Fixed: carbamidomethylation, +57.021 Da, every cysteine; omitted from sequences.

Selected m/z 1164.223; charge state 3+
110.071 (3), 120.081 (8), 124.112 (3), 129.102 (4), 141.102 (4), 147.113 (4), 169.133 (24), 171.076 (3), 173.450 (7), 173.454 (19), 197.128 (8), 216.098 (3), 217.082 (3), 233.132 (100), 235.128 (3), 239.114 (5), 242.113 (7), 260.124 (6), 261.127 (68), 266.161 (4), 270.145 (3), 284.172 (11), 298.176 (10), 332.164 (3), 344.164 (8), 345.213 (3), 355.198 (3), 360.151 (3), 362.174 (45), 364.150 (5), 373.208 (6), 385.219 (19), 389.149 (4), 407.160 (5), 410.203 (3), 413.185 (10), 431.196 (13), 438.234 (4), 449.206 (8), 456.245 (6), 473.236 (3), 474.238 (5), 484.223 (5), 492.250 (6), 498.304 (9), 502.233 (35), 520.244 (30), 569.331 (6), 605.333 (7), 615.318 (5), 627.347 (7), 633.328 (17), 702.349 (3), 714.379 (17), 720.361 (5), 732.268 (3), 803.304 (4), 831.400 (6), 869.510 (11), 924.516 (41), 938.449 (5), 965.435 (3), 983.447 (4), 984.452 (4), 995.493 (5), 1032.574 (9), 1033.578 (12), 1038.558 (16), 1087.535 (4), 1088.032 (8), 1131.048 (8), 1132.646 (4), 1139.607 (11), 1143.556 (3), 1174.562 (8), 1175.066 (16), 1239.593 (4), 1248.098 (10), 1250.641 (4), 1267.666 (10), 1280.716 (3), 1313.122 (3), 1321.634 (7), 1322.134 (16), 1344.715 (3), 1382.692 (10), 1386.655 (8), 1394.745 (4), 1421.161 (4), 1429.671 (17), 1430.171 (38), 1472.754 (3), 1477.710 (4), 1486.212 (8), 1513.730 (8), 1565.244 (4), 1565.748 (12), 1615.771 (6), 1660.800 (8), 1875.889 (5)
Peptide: M[Oxidation]ITSAISEFFSSGQLSQFMDQTNPLSEITHK (confidence 0.99)
Modifications: oxidation on M1 | Source protein: DNA-directed RNA polymerase subunit beta (rpoB, A0AA86AJL6) | Position in protein: 514-544
Explained peaks: 147.113 (y1 +K); 284.172 (y2 +H); 385.219 (y3 +T); 498.304 (y4 +I); 627.347 (y5 +E); 714.379 (y6 +S); 924.516 (y8 +PL); 1038.558 (y9 +N); 1139.607 (y10 +T); 1267.666 (y11 +Q); 1382.692 (y12 +D); 1513.730 (y13 +M); 1660.800 (y14 +F); 1875.889 (y16 +SQ); 938.449 (y16^2+); 1087.535 (y19^2+ +GQL); 1131.048 (y20^2+ +S); 1174.562 (y21^2+ +S); 1248.098 (y22^2+ +F); 1321.634 (y23^2+ +F); 1429.671 (y25^2+ +SE); 1486.212 (y26^2+ +I); 1565.244 (y28^2+ +SA); 261.127 (b2 +M[Oxidation]I); 362.174 (b3 +T); 449.206 (b4 +S); 520.244 (b5 +A); 633.328 (b6 +I); 720.361 (b7 +S); 1615.771 (b15); 129.102 (y1-H2O); 266.161 (y2-H2O); 1250.641 (y11-NH3); 1239.593 (y22-NH3^2+); 1313.122 (y23-NH3^2+); 1421.161 (y25-NH3^2+); 1477.710 (y26-NH3^2+); 197.128 (b2-CH4SO); 298.176 (b3-CH4SO); 344.164 (b3-H2O); 431.196 (b4-H2O); 456.245 (b5-CH4SO); 502.233 (b5-H2O); 569.331 (b6-CH4SO); 615.318 (b6-H2O); 702.349 (b7-H2O); 831.400 (b8-H2O); 233.132 (a2); 492.250 (a5); 605.333 (a6); 216.098 (internal SQ); 217.082 (internal SE); 239.114 (internal TH); 242.113 (internal TSA-H2O); 260.124 (internal TSA); 360.151 (internal SSGQ); 364.150 (internal SEF); 373.208 (internal ITSA); 110.071 (immonium H); 120.081 (immonium F); 1088.032 (y19^2+ iso1); 1175.066 (y21^2+ iso1); 1322.134 (y23^2+ iso1); 1430.171 (y25^2+ iso1); 1565.748 (y28^2+ iso1)

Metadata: Species in the dataset: Sulfurospirillum multivorans and Sulfurospirillum cavolei NBRC 109482. Experimental condition: material: cells; extract: crude extract, short SDS gel cleanup. The protein sample was treated with trypsin for digestion. These are HCD spectra acquired on Orbitrap Fusion.